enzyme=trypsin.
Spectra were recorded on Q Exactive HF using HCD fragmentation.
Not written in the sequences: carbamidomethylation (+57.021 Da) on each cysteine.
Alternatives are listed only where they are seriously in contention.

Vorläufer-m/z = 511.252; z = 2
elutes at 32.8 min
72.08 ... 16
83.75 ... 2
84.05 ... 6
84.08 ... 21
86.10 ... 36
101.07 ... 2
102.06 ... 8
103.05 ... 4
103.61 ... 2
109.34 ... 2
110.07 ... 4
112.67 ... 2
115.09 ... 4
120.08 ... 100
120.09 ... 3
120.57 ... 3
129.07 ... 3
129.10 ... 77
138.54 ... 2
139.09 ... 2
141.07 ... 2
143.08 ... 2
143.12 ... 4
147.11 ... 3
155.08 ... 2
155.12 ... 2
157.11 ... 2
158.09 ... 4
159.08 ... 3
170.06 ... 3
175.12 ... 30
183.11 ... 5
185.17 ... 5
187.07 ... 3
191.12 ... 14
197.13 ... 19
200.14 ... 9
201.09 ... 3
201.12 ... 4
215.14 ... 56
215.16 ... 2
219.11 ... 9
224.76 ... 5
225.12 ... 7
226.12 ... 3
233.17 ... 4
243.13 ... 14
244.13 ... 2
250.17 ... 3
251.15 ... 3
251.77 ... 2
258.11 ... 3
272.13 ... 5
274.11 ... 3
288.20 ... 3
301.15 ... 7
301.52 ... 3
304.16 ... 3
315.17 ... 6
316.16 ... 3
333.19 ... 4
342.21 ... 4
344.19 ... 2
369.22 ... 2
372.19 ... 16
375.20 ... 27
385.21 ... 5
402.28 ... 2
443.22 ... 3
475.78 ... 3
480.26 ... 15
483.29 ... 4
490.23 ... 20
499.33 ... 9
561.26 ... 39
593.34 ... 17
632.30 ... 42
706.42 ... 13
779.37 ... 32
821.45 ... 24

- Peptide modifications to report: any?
  No.

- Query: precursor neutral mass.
  The calculation (m/z − 1.00728) × 2 returns 1020.489 Da.

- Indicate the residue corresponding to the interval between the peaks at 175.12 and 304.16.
  Subtraction gives 129.04, which matches the residue mass of glutamate (E) (129.04).

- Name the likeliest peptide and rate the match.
  - ELFAADAER, probability 99%

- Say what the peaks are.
  imm(E-H2O) at 84.05 | imm(L/I) at 86.10 | a1 at 102.06 | AA-CO internal at 115.09 | imm(F) at 120.08 | AA internal at 143.08 | y1-H2O at 157.11 | y1-NH3 at 158.09 | AD-CO internal at 159.08 | y1 at 175.12 | AD internal at 187.07 | FA-CO internal at 191.12 | AE internal at 201.09 | a2 at 215.14 | FA internal at 219.11 | b2-H2O at 225.12 | b2 at 243.13 | AAD internal at 258.11 | y2 at 304.16 | b3-H2O at 372.19 | y3 at 375.20 | y4 at 490.23 | y5 at 561.26 | y6 at 632.30 | y7 at 779.37
Likely interfering peptide: AKDLIFTGR (2+), giving b2 at 200.14 | b3 at 315.17 | y3 at 333.19 | y4 at 480.26 | y5 at 593.34 | y6 at 706.42 | y7 at 821.45